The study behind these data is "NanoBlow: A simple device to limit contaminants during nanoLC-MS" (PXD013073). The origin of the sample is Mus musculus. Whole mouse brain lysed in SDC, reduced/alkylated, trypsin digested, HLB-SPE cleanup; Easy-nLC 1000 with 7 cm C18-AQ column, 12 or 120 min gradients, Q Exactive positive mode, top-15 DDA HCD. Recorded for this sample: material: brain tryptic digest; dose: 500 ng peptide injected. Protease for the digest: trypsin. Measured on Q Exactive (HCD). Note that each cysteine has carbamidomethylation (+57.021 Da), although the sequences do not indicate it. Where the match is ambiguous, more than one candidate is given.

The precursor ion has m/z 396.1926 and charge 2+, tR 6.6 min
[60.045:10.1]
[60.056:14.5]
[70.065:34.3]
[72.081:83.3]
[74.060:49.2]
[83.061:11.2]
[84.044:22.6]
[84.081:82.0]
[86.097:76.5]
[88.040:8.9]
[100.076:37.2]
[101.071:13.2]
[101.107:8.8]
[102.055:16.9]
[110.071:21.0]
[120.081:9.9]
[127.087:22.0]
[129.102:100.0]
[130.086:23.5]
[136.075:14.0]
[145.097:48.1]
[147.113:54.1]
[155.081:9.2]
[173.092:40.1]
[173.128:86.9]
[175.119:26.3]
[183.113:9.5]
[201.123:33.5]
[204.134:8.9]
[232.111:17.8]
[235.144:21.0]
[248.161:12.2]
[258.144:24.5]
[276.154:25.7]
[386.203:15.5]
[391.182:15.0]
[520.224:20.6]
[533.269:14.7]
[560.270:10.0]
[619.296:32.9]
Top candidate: ATVEDEK - secure
PTMs: none
Calculated mass: 790.3709 Da
Matched intensity: 56%
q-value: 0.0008
Source protein: Heat shock cognate 71 kDa protein (Hspa8, P63017)
Residues: 551-557
Taxon: Mus musculus
Measured neutral mass: 790.371 Da
Residues the ladder does not order: A1-T2
Peak assignments:
m/z 72.081: imm V
m/z 74.060: imm T
m/z 84.044: imm E-H2O
m/z 84.081: imm K-NH3
m/z 88.040: imm D
m/z 101.107: imm K
m/z 102.055: imm E
m/z 129.102: y1-H2O
m/z 130.086: y1-NH3
m/z 145.097: a2
m/z 147.113: y1
m/z 155.081: b2-H2O
m/z 173.092: b2
m/z 258.144: y2-H2O
m/z 276.154: y2
m/z 391.182: y3
m/z 520.224: y4
m/z 619.296: y5